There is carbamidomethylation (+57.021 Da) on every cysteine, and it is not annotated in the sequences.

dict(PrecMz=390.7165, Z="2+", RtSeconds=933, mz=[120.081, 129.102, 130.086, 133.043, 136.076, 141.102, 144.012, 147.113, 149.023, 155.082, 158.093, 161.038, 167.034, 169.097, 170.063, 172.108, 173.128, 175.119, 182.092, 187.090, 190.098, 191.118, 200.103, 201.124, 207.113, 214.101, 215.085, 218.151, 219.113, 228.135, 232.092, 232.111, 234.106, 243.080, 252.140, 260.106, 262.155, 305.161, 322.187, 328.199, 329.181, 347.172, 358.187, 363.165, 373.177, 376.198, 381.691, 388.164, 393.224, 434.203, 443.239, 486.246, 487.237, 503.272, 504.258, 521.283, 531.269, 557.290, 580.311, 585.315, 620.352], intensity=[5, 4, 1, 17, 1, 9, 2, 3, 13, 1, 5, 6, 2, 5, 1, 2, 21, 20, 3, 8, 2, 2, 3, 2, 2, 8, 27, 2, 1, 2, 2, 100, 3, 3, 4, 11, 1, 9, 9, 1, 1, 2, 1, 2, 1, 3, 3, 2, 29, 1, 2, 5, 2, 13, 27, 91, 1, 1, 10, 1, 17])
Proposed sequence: TVSFQAK
Probability correct: 90%
PTMs: none | Elemental formula: C35H57N9O11 | Calculated mass: 779.4178 Da | Mass error: +0.9 ppm | Intensity explained: 9% | Bonds covered: 3 of 6 | Observed mass: 779.418 Da
Marked peaks: 173.128 -> a2; 580.311 -> y5; 120.081 -> immonium F; 129.102 -> y1-H2O; 147.113 -> y1; 218.151 -> y2; 201.124 -> b2; 329.181 -> y3-NH3; 328.199 -> y3-H2O; 130.086 -> y1-NH3

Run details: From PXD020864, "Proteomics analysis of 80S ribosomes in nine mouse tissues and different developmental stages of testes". Sample from Mus musculus. The sample: material: liver; time: adult; extract: 80S ribosome (monosome) proteins. The peptides come from proteins digested with trypsin. Acquisition: HCD on Orbitrap Fusion Lumos.